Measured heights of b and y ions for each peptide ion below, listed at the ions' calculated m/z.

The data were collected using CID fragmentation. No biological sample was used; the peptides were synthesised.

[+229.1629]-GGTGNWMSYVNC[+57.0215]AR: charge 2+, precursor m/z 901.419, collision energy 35
(869.393,100) = y7
(616.325,50) = b5
(802.405,45) = b6
(933.445,38) = b7
(1000.434,36) = y8
(1020.477,32) = b8
(1183.540,32) = b9
(1282.609,32) = b10
(782.361,22) = y6
(1627.719,22) = b13
(1186.513,21) = y9
(520.230,16) = y4
(1357.578,16) = y11
(619.298,13) = y5
(1396.652,13) = b11
(445.261,12) = b3
(502.282,11) = b4
(1300.556,9) = y10
(344.213,8) = b2
(287.192,7) = b1
(406.187,7) = y3
(1458.625,7) = y12
(1515.647,7) = y13
(1556.682,7) = b12
(758.327,4) = y13 2+
(500.721,3) = y8 2+
(650.782,1) = y10 2+

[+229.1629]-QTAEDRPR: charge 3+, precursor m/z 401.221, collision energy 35
(272.172,100) = y2
(214.640,32) = y3 2+
(659.356,32) = b4
(175.119,13) = y1
(459.276,11) = b2
(774.383,11) = b5
(358.229,9) = b1
(465.746,8) = b6 2+
(514.272,7) = b7 2+
(530.314,7) = b3
(372.193,3) = y6 2+
(422.717,3) = y7 2+
(428.273,3) = y3
(336.675,1) = y5 2+

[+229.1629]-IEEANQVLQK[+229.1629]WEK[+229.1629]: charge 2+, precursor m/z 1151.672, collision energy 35
(1289.798,100) = y6
(914.478,95) = b6
(1013.547,88) = b7
(1048.656,78) = y4
(1126.631,66) = b8
(691.398,55) = y3
(964.038,54) = b12 2+
(601.339,51) = b3
(1388.867,50) = y7
(916.028,44) = y11 2+
(1176.714,43) = y5
(1254.689,42) = b9
(1611.947,39) = b10
(472.297,36) = b2
(786.419,36) = b5
(851.506,33) = y10 2+
(1927.069,33) = b12
(806.477,32) = b10 2+
(376.276,31) = y1
(672.377,31) = b4
(1702.005,31) = y10
(1630.968,26) = y9
(505.318,22) = y2
(899.517,22) = b11 2+
(980.549,22) = y12 2+
(1516.925,19) = y8
(1831.048,19) = y11
(1798.026,16) = b11
(1960.090,16) = y12
(343.254,15) = b1
(758.966,15) = y8 2+
(815.988,15) = y9 2+
(645.403,7) = y6 2+
(694.937,7) = y7 2+

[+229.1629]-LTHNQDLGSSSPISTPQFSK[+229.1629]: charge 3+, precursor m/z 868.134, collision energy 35
(835.488,100) = y5
(790.418,50) = b13 2+
(376.276,28) = y1
(617.356,22) = y9 2+
(1023.567,22) = y7
(685.349,20) = b11 2+
(776.414,20) = y13 2+
(1233.704,20) = y9
(936.535,17) = y6
(463.308,15) = y2
(823.462,13) = b5
(833.934,13) = b14 2+
(526.290,11) = b7 2+
(554.801,11) = b8 2+
(598.317,11) = b9 2+
(738.435,11) = y4
(832.956,11) = y14 2+
(1070.547,11) = b18 2+
(469.748,9) = b6 2+
(610.376,9) = y3
(1051.573,9) = b7
(1369.691,9) = b11
(1579.828,9) = b13
(418.247,7) = y5 2+
(884.457,7) = b15 2+
(938.489,7) = b6
(997.013,7) = b17 2+
(581.361,6) = b3
(704.388,6) = y11 2+
(1108.595,6) = b8
(1195.627,6) = b9
(343.254,4) = b1
(412.235,4) = b5 2+
(468.771,4) = y6 2+
(695.404,4) = b4
(733.875,4) = b12 2+
(1011.521,4) = y17 2+
(1136.651,4) = y8
(1767.907,4) = b15
(444.302,2) = b2
(641.833,2) = b10 2+
(1130.574,2) = y19 2+
(1282.659,2) = b10
(1320.736,2) = y10

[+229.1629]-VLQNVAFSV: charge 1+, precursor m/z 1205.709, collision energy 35
(1001.598,100) = b7
(854.530,78) = b6
(783.493,62) = b5
(1088.630,55) = b8
(684.424,39) = b4
(570.381,15) = b3
(442.323,7) = b2
(877.478,2) = y8

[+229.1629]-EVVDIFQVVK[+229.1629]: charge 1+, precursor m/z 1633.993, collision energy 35
(1159.656,100) = b8
(1060.588,93) = b7
(1258.724,81) = b9
(672.377,77) = b4
(962.624,51) = y6
(785.461,42) = b5
(932.529,41) = b6
(849.540,22) = y5
(1275.787,21) = y9
(1077.651,20) = y7
(702.471,13) = y4
(574.413,12) = y3
(1176.719,9) = y8
(557.350,8) = b3
(475.344,5) = y2
(458.281,1) = b2

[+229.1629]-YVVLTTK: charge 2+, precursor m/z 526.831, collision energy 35
(704.454,100) = b4
(591.370,95) = b3
(805.502,90) = b5
(248.160,49) = y2
(906.550,39) = b6
(349.208,32) = y3
(492.302,27) = b2
(462.292,20) = y4
(393.234,13) = b1
(660.429,13) = y6
(330.718,6) = y6 2+
(561.361,4) = y5
(231.650,1) = y4 2+

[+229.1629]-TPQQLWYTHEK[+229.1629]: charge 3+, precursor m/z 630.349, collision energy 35
(797.472,100) = b5
(505.318,96) = y2
(743.425,83) = y4
(642.377,64) = y3
(376.276,60) = y1
(684.388,60) = b4
(321.692,48) = y3 2+
(906.488,46) = y5
(983.551,37) = b6
(757.385,34) = b10 2+
(372.216,27) = y4 2+
(453.748,25) = y5 2+
(546.787,23) = y6 2+
(779.914,22) = y10 2+
(603.329,20) = y7 2+
(331.218,19) = b1
(556.329,16) = b3
(1146.615,16) = b7
(692.864,15) = b9 2+
(1247.662,15) = b8
(1092.568,14) = y6
(731.388,4) = y9 2+
(667.359,3) = y8 2+
(428.271,2) = b2
(1205.652,2) = y7

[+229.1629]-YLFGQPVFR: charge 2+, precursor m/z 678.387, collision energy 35
(838.466,100) = b5
(963.541,77) = y8
(850.457,69) = y7
(393.234,57) = b1
(506.318,50) = b2
(703.389,42) = y6
(653.386,38) = b3
(1034.587,32) = b7
(518.309,28) = y4
(1181.656,20) = b8
(710.407,13) = b4
(322.187,5) = y2
(646.367,4) = y5
(935.519,2) = b6
(421.256,1) = y3

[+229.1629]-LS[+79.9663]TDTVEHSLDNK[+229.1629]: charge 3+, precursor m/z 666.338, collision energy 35
(805.462,100) = y5
(640.292,95) = b9 2+
(605.346,89) = y3
(490.319,87) = y2
(718.430,69) = y4
(754.348,65) = b11 2+
(636.343,55) = y9 2+
(471.764,40) = y6 2+
(1055.486,40) = b7
(596.776,38) = b8 2+
(744.381,35) = y11 2+
(726.327,25) = b4
(696.834,17) = b10 2+
(811.369,17) = b12 2+
(376.276,16) = y1
(942.521,13) = y6
(536.285,12) = y7 2+
(510.253,7) = b2
(827.375,7) = b5
(585.819,5) = y8 2+
(693.857,5) = y10 2+
(343.254,4) = b1
(926.443,3) = b6
(1071.563,3) = y7
(611.300,2) = b3
(403.234,1) = y5 2+
(1192.545,1) = b8